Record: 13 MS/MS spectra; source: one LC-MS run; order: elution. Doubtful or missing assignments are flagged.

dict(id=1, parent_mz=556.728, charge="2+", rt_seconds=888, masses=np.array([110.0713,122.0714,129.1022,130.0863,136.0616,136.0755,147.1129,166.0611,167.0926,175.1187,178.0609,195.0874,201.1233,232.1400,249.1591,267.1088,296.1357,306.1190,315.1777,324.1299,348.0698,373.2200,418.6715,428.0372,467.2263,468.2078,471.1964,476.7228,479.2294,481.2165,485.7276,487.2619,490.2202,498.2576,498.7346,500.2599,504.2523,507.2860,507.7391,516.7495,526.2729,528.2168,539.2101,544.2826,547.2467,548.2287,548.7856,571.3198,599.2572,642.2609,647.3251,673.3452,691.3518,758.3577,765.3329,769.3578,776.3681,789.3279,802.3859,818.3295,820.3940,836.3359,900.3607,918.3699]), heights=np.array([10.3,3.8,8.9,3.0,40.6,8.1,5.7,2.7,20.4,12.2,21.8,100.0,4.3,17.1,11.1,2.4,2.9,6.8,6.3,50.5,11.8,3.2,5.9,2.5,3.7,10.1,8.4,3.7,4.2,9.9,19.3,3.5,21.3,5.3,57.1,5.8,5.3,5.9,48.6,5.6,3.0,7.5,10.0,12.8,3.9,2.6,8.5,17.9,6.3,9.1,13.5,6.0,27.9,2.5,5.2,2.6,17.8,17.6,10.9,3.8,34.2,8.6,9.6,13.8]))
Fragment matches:
110.0713: H immonium
167.0926: a2
175.1187: y1
195.0874: b2
232.1400: y2
267.1088: internal-HE
296.1357: a3
306.1190: b3-H2O
315.1777: y3-H3PO4
324.1299: b3
471.1964: b4
479.2294: y9-H3PO4++
487.2619: y5-H3PO4
507.7391: precursor-H3PO4++
528.2168: b5
544.2826: y6-H3PO4
599.2572: b6
642.2609: y6
691.3518: y7-H3PO4
789.3279: y7
820.3940: y8-H3PO4
900.3607: y8-H2O
918.3699: y8
Interpretation: GHEFGATT[+79.9663]GR
Probability: 85%
Alternative assignments: GHEFGAT[+79.9663]TGR - 15%

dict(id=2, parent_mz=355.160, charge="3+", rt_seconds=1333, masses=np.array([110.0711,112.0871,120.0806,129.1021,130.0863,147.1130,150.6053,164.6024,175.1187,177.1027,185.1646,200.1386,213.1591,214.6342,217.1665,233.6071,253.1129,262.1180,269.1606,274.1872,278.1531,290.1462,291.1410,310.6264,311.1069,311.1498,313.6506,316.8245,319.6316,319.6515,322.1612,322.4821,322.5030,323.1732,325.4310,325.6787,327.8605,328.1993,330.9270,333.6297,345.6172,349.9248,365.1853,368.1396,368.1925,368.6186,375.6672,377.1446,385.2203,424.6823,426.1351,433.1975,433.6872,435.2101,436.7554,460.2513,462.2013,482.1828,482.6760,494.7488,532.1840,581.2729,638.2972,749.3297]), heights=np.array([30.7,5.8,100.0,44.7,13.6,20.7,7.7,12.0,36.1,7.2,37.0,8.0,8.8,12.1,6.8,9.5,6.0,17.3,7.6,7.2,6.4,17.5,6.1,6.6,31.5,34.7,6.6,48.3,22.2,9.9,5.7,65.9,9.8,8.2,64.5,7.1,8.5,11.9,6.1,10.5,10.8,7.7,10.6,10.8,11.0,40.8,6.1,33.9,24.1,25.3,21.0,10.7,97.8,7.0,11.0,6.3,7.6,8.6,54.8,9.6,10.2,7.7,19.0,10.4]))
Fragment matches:
120.0806: F immonium
129.1021: y1-H2O
130.0863: y1-NH3
147.1130: y1
164.6024: b3++
200.1386: b2
278.1531: y2
291.1410: y5-H3PO4++
319.6515: y6-H3PO4++
322.5030: precursor-H3PO4+++
328.1993: b3
365.1853: y3
368.1925: b4-NH3
385.2203: b4
532.1840: y4
581.2729: y5-H3PO4
638.2972: y6-H3PO4
Interpretation: KAQGFS[+79.9663]SMK
Probability: 90%
Alternative assignments: KAQGFSS[+79.9663]MK - 5%

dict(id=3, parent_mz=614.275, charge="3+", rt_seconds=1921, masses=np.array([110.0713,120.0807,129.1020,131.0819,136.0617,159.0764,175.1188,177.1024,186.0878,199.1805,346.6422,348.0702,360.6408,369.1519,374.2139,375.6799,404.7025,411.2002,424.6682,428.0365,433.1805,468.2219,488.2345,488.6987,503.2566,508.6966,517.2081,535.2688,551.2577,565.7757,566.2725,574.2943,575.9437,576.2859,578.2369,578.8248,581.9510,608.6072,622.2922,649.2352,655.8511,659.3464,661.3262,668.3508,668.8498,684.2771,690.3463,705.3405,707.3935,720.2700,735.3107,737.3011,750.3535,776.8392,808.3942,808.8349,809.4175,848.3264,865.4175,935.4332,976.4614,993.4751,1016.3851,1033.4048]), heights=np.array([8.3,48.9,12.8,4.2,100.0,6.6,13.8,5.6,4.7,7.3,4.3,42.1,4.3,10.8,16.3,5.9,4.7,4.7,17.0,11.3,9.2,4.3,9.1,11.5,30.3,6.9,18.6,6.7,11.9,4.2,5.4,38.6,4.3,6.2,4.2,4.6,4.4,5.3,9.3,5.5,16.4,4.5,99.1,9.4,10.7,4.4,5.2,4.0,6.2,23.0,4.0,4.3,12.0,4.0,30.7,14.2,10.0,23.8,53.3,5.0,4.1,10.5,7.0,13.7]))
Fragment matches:
110.0713: H immonium
120.0807: F immonium
131.0819: internal-SA-CO
159.0764: internal-SA
175.1188: y1
186.0878: internal-QG
360.6408: b7++
374.2139: y3
375.6799: b8-H3PO4++
404.7025: y7++
411.2002: b4
424.6682: b8++
468.2219: b10-H3PO4++
488.2345: y9-H2O++
488.6987: b9++
503.2566: y4
508.6966: b10-NH3++
517.2081: b10++
551.2577: b6-H3PO4
574.2943: y5
622.2922: b7-H3PO4
649.2352: b6
661.3262: y6
720.2700: b7
750.3535: b8-H3PO4
808.3942: y7
848.3264: b8
865.4175: y8
935.4332: b10-H3PO4
993.4751: y9
1016.3851: b10-NH3
1033.4048: b10
Interpretation: SSVHS[+79.9663]AAQQGFSAEAQR
Probability: 80%
Alternative assignments: SS[+79.9663]VHSAAQQGFSAEAQR - 10%; S[+79.9663]SVHSAAQQGFSAEAQR - 10%

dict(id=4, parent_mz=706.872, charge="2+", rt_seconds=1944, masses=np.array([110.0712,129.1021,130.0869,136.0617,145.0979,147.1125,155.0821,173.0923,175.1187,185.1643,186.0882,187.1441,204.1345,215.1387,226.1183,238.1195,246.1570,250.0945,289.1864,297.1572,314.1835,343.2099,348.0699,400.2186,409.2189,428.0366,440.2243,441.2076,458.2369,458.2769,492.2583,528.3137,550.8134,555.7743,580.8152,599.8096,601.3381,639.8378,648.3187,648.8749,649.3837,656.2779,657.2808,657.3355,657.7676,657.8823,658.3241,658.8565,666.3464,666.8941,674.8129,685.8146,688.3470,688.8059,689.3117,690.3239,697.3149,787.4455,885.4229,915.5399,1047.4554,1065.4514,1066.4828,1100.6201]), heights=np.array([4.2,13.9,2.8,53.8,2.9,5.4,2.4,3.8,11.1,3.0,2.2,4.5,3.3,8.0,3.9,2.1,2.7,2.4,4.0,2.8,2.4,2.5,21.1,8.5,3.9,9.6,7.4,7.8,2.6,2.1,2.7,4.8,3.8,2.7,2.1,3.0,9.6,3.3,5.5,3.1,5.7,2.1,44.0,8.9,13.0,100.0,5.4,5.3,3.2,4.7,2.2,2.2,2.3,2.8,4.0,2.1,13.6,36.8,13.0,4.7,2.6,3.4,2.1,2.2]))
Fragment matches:
175.1187: y1
186.0882: internal-GQ
187.1441: a2
215.1387: b2
246.1570: y2
314.1835: internal-GQK
400.2186: b4
409.2189: y3
458.2769: y8-H3PO4++
492.2583: y4-H3PO4
528.3137: b5
550.8134: y10-H3PO4++
601.3381: y11-H3PO4++
657.8823: precursor-H3PO4++
787.4455: y7-H3PO4
885.4229: y7
915.5399: y8-H3PO4
1100.6201: y10-H3PO4
Interpretation: ITGQKPVVT[+79.9663]YAR
Probability: 99%
Alternative assignments: none

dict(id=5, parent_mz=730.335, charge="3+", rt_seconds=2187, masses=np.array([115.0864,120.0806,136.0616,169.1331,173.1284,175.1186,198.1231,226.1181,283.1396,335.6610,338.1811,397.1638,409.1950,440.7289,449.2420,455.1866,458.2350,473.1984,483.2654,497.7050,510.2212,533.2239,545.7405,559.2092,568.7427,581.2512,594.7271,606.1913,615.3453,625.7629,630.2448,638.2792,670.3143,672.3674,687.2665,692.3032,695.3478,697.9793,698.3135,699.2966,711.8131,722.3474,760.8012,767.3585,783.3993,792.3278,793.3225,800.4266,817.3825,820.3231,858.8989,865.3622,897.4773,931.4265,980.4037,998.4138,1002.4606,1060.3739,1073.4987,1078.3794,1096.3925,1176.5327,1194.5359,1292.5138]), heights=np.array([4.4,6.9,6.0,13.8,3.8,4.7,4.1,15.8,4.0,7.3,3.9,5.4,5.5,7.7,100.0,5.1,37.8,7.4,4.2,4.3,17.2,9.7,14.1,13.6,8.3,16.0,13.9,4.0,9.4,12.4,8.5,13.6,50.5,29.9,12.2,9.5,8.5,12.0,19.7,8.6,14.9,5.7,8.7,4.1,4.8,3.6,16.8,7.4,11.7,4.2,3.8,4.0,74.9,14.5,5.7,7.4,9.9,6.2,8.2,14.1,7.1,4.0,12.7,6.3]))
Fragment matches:
226.1181: internal-GPA
283.1396: internal-PQG
440.7289: y10-NH3++
449.2420: y10++
455.1866: b5-H2O
473.1984: b5
615.3453: y7
670.3143: a7
672.3674: y8
698.3135: b7
783.3993: y9-NH3
800.4266: y9
858.8989: y18++
897.4773: y10
998.4138: b11-H3PO4
1078.3794: b11-H2O
1096.3925: b11
1194.5359: b13-H3PO4
1292.5138: b13
Interpretation: ADGTQPQS[+79.9663]GSSPVPQGPAGATAK
Probability: 40%
Alternative assignments: ADGTQPQSGSS[+79.9663]PVPQGPAGATAK - 30%; ADGTQPQSGS[+79.9663]SPVPQGPAGATAK - 20%

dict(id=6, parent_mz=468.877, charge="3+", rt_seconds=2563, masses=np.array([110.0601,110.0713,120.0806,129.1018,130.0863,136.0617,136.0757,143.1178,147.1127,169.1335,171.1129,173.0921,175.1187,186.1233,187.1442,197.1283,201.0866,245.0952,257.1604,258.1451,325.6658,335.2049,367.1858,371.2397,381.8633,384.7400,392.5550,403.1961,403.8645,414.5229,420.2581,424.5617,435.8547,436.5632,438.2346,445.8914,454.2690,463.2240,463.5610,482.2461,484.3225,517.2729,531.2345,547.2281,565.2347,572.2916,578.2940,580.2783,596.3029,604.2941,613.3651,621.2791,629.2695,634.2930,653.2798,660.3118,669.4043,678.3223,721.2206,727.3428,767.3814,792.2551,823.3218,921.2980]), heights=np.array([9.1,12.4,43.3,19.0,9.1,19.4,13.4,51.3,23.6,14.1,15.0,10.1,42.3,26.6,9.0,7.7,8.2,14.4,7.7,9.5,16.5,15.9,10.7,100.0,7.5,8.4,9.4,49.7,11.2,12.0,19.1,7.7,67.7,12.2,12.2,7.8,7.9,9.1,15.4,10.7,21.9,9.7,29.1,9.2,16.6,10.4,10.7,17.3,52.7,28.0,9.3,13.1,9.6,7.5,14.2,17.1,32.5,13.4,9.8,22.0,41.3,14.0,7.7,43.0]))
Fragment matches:
110.0713: H immonium
175.1187: y1
186.1233: y3++
257.1604: y2-NH3
371.2397: y3
484.3225: y4
613.3651: y5
721.2206: b6
792.2551: b7
823.3218: b8-H3PO4
921.2980: b8
Interpretation: [+42.0106]-SDTHS[+79.9663]AAELPVR
Probability: 65%
Alternative assignments: [+42.0106]-SDT[+79.9663]HSAAELPVR - 20%; [+42.0106]-S[+79.9663]DTHSAAELPVR - 5%

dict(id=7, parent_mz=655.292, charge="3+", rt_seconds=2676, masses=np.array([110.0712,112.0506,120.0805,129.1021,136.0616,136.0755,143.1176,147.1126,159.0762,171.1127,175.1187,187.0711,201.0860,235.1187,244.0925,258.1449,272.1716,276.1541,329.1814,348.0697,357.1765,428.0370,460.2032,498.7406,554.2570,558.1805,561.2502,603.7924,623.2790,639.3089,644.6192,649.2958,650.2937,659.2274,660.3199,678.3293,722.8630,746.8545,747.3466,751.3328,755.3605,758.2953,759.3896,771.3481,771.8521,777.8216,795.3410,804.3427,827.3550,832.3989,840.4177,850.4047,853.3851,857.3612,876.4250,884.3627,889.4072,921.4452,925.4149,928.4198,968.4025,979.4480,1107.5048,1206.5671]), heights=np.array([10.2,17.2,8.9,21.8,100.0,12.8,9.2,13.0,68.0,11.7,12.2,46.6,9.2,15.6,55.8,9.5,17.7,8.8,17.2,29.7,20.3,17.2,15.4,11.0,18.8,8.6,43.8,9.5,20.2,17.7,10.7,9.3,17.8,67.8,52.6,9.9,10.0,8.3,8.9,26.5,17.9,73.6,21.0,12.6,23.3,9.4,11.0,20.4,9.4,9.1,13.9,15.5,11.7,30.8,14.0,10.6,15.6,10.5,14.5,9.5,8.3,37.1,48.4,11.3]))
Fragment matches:
110.0712: H immonium
129.1021: y1-H2O
143.1176: internal-GL-CO
147.1126: y1
159.0762: a2
171.1127: internal-GL
187.0711: b2
201.0860: internal-AE
235.1187: internal-PH
244.0925: b3
258.1449: y2-H2O
276.1541: y2
329.1814: a4
357.1765: b4
460.2032: y4-H3PO4
554.2570: b11++
558.1805: y4
561.2502: y5-H3PO4
603.7924: b12++
623.2790: internal-PHTSAE
659.2274: y5
660.3199: y6-H3PO4
755.3605: y14-H3PO4++
758.2953: y6
759.3896: y7-H3PO4
795.3410: y14-H2O++
804.3427: y14++
832.3989: b9-H2O
840.4177: y16-H3PO4++
850.4047: b9
857.3612: y7
889.4072: y16++
968.4025: y8-NH3
979.4480: b10
1107.5048: b11
1206.5671: b12
Interpretation: DAGLPHTSAEQVVTDS[+79.9663]EK
Probability: 98%
Alternative assignments: none

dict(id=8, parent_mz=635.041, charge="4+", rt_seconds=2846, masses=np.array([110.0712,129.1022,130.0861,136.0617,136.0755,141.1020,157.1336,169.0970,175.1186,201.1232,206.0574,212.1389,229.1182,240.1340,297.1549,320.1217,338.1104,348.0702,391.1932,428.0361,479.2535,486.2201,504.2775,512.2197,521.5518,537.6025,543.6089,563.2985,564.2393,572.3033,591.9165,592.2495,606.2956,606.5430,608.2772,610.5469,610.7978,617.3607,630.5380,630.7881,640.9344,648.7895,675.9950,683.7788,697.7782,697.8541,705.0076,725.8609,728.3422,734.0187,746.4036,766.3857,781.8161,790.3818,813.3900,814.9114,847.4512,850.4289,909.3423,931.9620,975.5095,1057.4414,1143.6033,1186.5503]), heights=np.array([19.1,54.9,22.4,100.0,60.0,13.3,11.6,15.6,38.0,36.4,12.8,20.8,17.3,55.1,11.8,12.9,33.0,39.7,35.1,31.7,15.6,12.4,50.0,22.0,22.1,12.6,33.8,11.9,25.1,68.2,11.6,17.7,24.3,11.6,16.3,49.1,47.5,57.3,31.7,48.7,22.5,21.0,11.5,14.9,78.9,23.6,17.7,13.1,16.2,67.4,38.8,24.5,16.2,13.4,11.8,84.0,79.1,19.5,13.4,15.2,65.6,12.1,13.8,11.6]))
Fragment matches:
110.0712: H immonium
136.0755: Y immonium
141.1020: internal-AP-CO
169.0970: internal-AP
175.1186: y1
240.1340: b2-H2O
297.1549: internal-PAQ
391.1932: y3
479.2535: y8-H2O++
486.2201: internal-PHGGH
504.2775: y4
521.5518: b14+++
543.6089: y15+++
563.2985: y10-H2O++
564.2393: b15+++
572.3033: y10++
610.5469: precursor-H3PO4++++
610.7978: precursor-H3PO4++++ M+1
617.3607: y5
630.5380: precursor-H2O++++
630.7881: precursor-NH3++++
640.9344: b17+++
697.7782: b12++
697.8541: y13++
746.4036: y6
766.3857: y14++
814.9114: y15++
847.4512: y7
850.4289: y16++
909.3423: b7
931.9620: y17++
975.5095: y8
1143.6033: y10
Interpretation: [+42.0106]-SKSSY[+79.9663]YAPHGGHPAQTELLTDR
Probability: 40%
Alternative assignments: [+42.0106]-S[+79.9663]KSSYYAPHGGHPAQTELLTDR - 25%; [+42.0106]-SKSS[+79.9663]YYAPHGGHPAQTELLTDR - 15%; [+42.0106]-SKS[+79.9663]SYYAPHGGHPAQTELLTDR - 5%

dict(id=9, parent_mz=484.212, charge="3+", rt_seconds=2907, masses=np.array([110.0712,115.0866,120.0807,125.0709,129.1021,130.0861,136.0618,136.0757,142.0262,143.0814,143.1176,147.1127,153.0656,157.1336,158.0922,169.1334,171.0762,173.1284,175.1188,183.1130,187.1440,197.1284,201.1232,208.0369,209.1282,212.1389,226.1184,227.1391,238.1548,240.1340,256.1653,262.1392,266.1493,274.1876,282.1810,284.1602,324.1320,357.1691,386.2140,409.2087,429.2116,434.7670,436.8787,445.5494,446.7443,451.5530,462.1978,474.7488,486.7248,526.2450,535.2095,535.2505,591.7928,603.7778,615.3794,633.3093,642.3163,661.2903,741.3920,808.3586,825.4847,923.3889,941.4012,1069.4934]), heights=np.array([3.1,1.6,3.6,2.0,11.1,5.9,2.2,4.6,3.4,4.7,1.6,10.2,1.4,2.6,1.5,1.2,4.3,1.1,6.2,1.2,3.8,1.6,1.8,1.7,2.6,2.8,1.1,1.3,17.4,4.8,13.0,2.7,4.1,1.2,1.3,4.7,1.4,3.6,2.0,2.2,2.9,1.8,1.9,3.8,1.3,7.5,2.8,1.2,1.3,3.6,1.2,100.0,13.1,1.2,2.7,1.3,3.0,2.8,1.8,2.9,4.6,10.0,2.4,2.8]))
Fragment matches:
120.0807: F immonium
129.1021: y1-H2O
130.0861: y1-NH3
136.0757: Y immonium
147.1127: y1
171.0762: b2-H3PO4
262.1392: y2
284.1602: b3-H3PO4
357.1691: y8+++
409.2087: y3
429.2116: y6++
451.5530: precursor-H3PO4+++
486.7248: y7++
526.2450: y8-H2O++
535.2505: y8++
591.7928: y9++
603.7778: b10-H3PO4++
633.3093: y10-H2O++
642.3163: y10++
661.2903: internal-PDRYE
808.3586: internal-PDRYEF
1069.4934: y8
Interpretation: S[+79.9663]TIPDRYEFDK
Probability: 55%
Alternative assignments: ST[+79.9663]IPDRYEFDK - 45%

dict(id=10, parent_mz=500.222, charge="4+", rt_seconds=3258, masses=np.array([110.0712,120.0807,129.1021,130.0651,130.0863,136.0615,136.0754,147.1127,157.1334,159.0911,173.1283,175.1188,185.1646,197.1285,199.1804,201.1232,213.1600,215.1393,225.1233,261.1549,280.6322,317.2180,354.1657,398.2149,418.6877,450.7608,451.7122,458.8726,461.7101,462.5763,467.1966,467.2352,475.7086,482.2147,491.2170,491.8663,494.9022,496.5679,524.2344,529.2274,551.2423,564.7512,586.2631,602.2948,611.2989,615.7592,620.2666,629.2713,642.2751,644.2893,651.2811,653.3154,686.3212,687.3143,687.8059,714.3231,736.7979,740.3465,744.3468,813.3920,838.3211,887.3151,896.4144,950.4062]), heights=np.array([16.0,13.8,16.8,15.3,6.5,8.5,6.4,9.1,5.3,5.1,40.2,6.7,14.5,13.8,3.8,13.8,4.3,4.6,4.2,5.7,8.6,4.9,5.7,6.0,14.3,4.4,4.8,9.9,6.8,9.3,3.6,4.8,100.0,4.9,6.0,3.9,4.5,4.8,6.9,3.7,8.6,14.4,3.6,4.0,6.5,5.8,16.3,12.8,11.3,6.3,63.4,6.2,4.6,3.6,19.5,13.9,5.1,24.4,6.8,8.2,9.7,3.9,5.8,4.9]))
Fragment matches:
110.0712: H immonium
120.0807: F immonium
129.1021: y1-H2O
130.0863: y1-NH3
147.1127: y1
159.0911: W immonium
261.1549: y2
280.6322: b5++
354.1657: b6++
398.2149: y3
418.6877: b7++
467.1966: b8-NH3++
467.2352: y4-H3PO4
475.7086: b8++
524.2344: b9++
653.3154: y5-H3PO4
740.3465: y6-H3PO4
838.3211: y6
950.4062: b8
Interpretation: HVAHDFENPLSWS[+79.9663]HNK
Probability: 95%
Alternative assignments: none

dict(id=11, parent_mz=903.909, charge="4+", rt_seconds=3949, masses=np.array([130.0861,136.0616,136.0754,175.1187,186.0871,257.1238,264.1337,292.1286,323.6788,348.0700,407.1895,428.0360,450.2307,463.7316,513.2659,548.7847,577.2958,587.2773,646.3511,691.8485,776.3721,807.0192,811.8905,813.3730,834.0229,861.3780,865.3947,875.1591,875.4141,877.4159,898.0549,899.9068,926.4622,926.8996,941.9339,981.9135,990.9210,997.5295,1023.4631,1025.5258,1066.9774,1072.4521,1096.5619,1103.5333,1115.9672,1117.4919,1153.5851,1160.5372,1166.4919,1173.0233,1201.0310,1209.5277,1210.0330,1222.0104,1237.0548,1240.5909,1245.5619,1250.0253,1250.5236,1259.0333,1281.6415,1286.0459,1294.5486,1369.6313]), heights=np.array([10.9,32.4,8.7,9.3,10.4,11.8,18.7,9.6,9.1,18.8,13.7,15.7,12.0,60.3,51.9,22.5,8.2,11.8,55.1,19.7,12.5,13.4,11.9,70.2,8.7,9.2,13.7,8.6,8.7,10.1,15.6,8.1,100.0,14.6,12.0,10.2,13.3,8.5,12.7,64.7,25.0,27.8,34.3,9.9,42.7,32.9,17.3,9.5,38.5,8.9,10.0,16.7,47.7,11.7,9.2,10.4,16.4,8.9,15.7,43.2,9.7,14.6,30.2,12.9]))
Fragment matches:
136.0754: Y immonium
175.1187: y1
186.0871: internal-GQ
257.1238: internal-AGQ
323.6788: y6++
407.1895: b7++
450.2307: y4
463.7316: b8++
513.2659: b9++
548.7847: b10++
577.2958: b11++
587.2773: b5
646.3511: y6
691.8485: b13++
776.3721: y14-H3PO4++
811.8905: y15-H3PO4++
813.3730: b7
877.4159: y16-H3PO4++
926.4622: b8
941.9339: y17-H3PO4++
981.9135: y17-H2O++
990.9210: y17++
997.5295: a9
1023.4631: y18-H3PO4++
1025.5258: b9
1066.9774: y19-H3PO4++
1072.4521: y18++
1096.5619: b10
1103.5333: y10
1115.9672: y19++
1153.5851: b11
1166.4919: y20++
1210.0330: y22-H3PO4++
1222.0104: y21-NH3++
1240.5909: y11
1245.5619: y23-H3PO4++
1250.0253: y22-H2O++
1250.5236: y22-NH3++
1259.0333: y22++
1281.6415: b12
1286.0459: y23-NH3++
1294.5486: y23++
1369.6313: y12
Interpretation: LRDDSPELVAGQTSYEMAT[+79.9663]VEHEEAQPVSSTR
Probability: 99%
Alternative assignments: none

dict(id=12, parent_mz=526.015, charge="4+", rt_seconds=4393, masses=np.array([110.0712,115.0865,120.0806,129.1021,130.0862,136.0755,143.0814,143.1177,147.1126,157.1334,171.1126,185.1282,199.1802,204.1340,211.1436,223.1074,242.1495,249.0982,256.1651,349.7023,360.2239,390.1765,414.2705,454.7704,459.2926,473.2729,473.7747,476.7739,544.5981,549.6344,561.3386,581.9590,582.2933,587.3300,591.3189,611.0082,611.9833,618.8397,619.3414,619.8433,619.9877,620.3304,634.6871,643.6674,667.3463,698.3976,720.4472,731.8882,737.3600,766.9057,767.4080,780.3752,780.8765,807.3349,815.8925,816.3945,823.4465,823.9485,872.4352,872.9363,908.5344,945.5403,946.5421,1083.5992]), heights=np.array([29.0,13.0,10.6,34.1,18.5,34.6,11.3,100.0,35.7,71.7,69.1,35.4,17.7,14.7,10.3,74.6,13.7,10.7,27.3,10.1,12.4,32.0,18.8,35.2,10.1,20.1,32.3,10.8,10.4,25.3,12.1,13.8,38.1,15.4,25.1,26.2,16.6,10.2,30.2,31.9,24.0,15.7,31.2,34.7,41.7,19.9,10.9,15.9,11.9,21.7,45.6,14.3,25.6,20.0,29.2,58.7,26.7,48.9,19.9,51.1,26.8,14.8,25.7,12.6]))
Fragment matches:
110.0712: H immonium
120.0806: F immonium
129.1021: y1-H2O
130.0862: y1-NH3
136.0755: Y immonium
147.1126: y1
204.1340: y2
223.1074: a2
349.7023: y6++
414.2705: y4
454.7704: y8++
561.3386: y5
591.3189: y11++
698.3976: y6
807.3349: b6
908.5344: y8
Interpretation: SYQHQYIDGTPIHFPLGK
Probability: 90%
Alternative assignments: none

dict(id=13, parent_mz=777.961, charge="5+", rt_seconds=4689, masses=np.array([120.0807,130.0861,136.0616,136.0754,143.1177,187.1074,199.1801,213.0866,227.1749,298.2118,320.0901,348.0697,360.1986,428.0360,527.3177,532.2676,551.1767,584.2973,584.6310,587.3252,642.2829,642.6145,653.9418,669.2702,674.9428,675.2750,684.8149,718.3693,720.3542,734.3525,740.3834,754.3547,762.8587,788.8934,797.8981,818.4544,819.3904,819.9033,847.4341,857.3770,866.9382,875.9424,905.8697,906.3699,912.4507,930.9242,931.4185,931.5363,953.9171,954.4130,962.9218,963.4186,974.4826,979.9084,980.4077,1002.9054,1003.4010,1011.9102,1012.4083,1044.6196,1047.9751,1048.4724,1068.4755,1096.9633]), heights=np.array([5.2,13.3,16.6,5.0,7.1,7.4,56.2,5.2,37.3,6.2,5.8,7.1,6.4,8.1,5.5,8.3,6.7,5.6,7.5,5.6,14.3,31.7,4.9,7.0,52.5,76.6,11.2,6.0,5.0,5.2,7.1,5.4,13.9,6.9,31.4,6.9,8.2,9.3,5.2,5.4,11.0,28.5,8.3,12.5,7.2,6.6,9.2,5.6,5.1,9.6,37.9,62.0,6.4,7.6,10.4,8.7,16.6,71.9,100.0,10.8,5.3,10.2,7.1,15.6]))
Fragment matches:
199.1801: a2
213.0866: internal-PD
227.1749: b2
298.2118: b3
320.0901: internal-GM[+15.9949]D
360.1986: y4
527.3177: b5
587.3252: y6
674.9428: y19+++
675.2750: y19+++ M+1
718.3693: y7
740.3834: b15++
788.8934: b16-H2O++
797.8981: b16++
818.4544: b8
847.4341: b17++
866.9382: b18-H2O++
875.9424: b18++
905.8697: y17++
906.3699: y17++ M+1
912.4507: y9
931.5363: b9
962.9218: y19-H3PO4++
963.4186: y19-H3PO4++ M+1
979.9084: y19-CH4SO++
980.4077: y19-CH4SO++ M+1
1002.9054: y19-H2O++
1003.4010: y19-NH3++
1011.9102: y19++
1012.4083: y19++ M+1
1044.6196: b10
1047.9751: y21-H3PO4++
1048.4724: y21-H3PO4++ M+1
1096.9633: y21++
Interpretation: LLATQPHGLISGSGM[+15.9949]DVGLPDGQM[+15.9949]GNS[+79.9663]EVGHMNLGAGR
Probability: 85%
Alternative assignments: none

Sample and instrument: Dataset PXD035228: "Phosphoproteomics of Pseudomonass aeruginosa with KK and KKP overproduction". Sample species: Pseudomonas aeruginosa PAO1. LB cultures with L-arabinose induction; urea lysis, trypsin digestion, reduction/alkylation, phosphopeptide enrichment; nano-LC (EASY-nLC 1000, 15 cm C18) with data-dependent MS/MS on Q Exactive Plus/HF; MaxQuant search. Experimental condition: strain: PAO1; genotype: overexpression of pfkA-pfkB-pfpC (KKP) from pHERD20T; treatment: L-arabinose induction; medium: LB with ampicillin. The sample was digested using trypsin. Recorded with HCD fragmentation (instrument: Q Exactive HF).